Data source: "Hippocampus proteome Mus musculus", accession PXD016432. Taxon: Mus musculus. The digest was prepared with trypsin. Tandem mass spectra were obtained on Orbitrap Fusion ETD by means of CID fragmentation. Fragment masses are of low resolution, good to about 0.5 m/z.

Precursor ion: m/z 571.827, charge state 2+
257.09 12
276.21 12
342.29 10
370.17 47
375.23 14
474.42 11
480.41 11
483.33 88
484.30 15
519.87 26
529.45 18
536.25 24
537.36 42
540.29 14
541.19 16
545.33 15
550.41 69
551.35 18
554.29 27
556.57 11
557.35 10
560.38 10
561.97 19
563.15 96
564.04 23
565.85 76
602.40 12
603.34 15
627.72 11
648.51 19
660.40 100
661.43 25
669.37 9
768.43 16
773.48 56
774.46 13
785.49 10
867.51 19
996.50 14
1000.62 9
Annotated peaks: 276.21 [y2 +EK]; 375.23 [y3 +V]; 474.42 [y4 +V]; 603.34 [y5 +E]; 660.40 [y6 +G]; 773.48 [y7 +L]; 1000.62 [y9 +NI]; 257.09 [b2 +[+43.0058]-VN]; 370.17 [b3 +I]; 483.33 [b4 +L]; 540.29 [b5 +G]; 669.37 [b6 +E]; 768.43 [b7 +V]; 867.51 [b8 +V]; 996.50 [b9 +E]; 342.29 [a3]; 563.15 [prec-H2O 2+]; 484.30 [b4 M+1]; 661.43 [y6 M+1]; 774.46 [y7 M+1]
First choice: [+43.0058]-VNILGEVVEK (90%)
PTMs: carbamylation on the N-terminus
Formula: C50H87N13O17
Theoretical neutral mass: 1141.6343 Da
Share of listed intensity explained: 56%
Bond coverage: 9 of 9
Protein match: Beta-adducin (Add2, Q9QYB8)
Location: 188-197
Stretches of unproven order: none